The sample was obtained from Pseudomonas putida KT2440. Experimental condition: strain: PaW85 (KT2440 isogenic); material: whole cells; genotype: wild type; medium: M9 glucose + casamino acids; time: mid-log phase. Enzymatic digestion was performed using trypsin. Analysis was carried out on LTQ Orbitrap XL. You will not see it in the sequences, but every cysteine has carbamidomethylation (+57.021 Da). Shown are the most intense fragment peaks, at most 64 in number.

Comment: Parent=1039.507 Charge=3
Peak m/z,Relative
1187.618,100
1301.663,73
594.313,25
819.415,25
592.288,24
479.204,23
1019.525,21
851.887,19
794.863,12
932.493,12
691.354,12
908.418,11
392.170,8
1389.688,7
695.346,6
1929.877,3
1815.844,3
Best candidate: SPNPEKTEEGGSFLDNINPASLQVLSGCR
Confidence: 90%
Mods: only the fixed ones | Elemental formula: C131H210N38O48S | Share of listed intensity explained: 97% | Bonds covered: 11 of 28 | Protein: Glutamine--tRNA ligase (glnS, Q88IU5) | Protein positions: 491-519 | Taxon: Pseudomonas putida | Precursor neutral mass: 3115.499 Da | Order taken from the database: S1-D15, P19-A20, G27-R29
Annotated peaks: 1187.62 = y_11, 1301.66 = y_12, 594.31 = y_11(2+), 819.42 = y_7, 592.29 = y_5, 479.20 = y_4, 1019.53 = y_9, 851.89 = b_16(2+), 794.86 = b_15(2+), 932.49 = y_8, 691.35 = y_6, 908.42 = b_17(2+), 392.17 = y_3, 1929.88 = b_18, 1815.84 = b_17